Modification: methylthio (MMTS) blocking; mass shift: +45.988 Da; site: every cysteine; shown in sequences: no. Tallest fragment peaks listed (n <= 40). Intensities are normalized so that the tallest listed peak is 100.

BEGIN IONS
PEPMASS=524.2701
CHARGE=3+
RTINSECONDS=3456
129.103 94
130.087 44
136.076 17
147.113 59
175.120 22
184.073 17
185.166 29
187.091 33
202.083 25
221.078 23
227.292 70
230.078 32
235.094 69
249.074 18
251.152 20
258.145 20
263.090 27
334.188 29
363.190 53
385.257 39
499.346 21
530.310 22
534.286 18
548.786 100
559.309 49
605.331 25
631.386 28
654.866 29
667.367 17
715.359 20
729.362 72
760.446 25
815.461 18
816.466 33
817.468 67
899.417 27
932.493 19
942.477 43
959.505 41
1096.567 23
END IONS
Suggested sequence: LCVLHEK(ac)TPVSEK (strong)
Mods: acetylation on K7
Molecular formula: C68H115N17O21S2
Calculated mass: 1569.7895 Da
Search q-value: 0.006
From protein: Albumin (ALB, P02769)
Position in protein: 483-495
Protein's organism: Bos taurus
Neutral mass: 1569.788 Da
Order not fixed by the main ion series: E6-T8, P9-V10, S11-E12
Assigned peaks: y1-H2O (129.10), y1-NH3 (130.09), y1 (147.11), int. CV-CO (221.08), a2 (235.09), int. CV (249.07), int. LH (251.15), y2-H2O (258.15), b2 (263.09), y3 (363.19), y9++ (548.79), y5 (559.31), y10++ (605.33), y11++ (654.87), y12++ (729.36), y8-NH3 (942.48), y8 (959.51), y9 (1096.57)

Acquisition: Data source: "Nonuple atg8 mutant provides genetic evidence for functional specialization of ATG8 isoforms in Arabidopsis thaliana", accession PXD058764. The sample was sourced from Arabidopsis thaliana. Conditions of this sample: strain: Col-0; material: seedlings, 7-day-old; extract: streptavidin pull-down of biotinylated proteins, on-bead trypsin digest. Proteins were subjected to digestion with trypsin. Instrument: Orbitrap Exploris 480, HCD.